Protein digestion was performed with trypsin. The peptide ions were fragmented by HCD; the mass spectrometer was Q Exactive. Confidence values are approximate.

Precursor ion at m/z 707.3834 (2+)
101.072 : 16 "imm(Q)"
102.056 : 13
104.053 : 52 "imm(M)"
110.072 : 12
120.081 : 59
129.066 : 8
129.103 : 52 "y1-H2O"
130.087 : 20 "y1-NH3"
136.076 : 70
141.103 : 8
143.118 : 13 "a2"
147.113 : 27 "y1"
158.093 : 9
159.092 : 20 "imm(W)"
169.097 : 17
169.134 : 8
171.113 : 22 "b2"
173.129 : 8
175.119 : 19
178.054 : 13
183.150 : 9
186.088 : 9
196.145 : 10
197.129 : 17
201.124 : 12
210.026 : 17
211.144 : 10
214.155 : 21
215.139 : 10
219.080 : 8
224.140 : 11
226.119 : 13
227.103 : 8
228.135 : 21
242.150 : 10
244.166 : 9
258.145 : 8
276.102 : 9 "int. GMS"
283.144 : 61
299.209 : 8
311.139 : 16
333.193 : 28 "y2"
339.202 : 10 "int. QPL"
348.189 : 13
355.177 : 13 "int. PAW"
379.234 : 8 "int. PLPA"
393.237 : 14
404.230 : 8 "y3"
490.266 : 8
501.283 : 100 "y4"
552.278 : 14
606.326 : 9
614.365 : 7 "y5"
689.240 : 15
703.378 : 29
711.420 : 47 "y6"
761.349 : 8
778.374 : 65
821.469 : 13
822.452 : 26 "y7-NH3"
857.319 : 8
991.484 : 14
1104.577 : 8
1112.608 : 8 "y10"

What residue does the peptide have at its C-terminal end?
The residue is lysine (K).

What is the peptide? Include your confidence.
1. LGMSSVQPLPAWK, 0.99

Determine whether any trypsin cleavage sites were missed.
There are none.

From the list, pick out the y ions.
y1, y2, y3, y4, y5, y6 and y10.